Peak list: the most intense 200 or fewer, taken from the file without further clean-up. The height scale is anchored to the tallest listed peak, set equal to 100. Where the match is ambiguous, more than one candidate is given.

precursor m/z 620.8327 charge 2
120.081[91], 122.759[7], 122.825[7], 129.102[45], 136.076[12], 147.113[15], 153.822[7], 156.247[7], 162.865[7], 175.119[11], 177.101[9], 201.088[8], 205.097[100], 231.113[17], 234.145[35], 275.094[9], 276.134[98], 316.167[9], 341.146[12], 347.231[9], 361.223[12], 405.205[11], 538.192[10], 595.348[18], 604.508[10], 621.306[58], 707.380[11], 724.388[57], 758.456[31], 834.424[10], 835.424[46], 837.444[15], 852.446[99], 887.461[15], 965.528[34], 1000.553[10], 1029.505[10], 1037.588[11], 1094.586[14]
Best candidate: FGALQETFLSK
Probability: 99%
Calculated monoisotopic mass: 1239.6499 Da | Intensity explained: 66% | Cleavages seen: 8 of 10 | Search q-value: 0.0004 | Source protein: Uncharacterized protein LOC113509034 isoform X1 (LOC113509034, A0A7E5X4D5) | Location: 67-77 | Protein's organism: Trichoplusia ni | Measured neutral mass: 1239.651 Da
What each peak is:
120.081 imm F
129.102 y1-H2O
147.113 y1
177.101 a2
205.097 b2
234.145 y2
276.134 b3
347.231 y3
595.348 y5
724.388 y6
835.424 y7-NH3
852.446 y7
965.528 y8

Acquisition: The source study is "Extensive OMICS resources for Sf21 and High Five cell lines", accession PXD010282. The study covers Spodoptera frugiperda and Trichoplusia ni. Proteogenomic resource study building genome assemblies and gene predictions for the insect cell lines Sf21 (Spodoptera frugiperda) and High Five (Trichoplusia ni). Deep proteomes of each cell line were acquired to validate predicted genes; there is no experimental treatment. Experimental condition: strain: High Five; material: cells; extract: tryptic peptides, high pH reversed-phase prefractionated; method: MaxQuant Andromeda peak list, HCD FTMS. The peptides result from digestion with trypsin. Peaks come from MaxQuant's processed lists, in which most multiply charged fragments are given as 1+.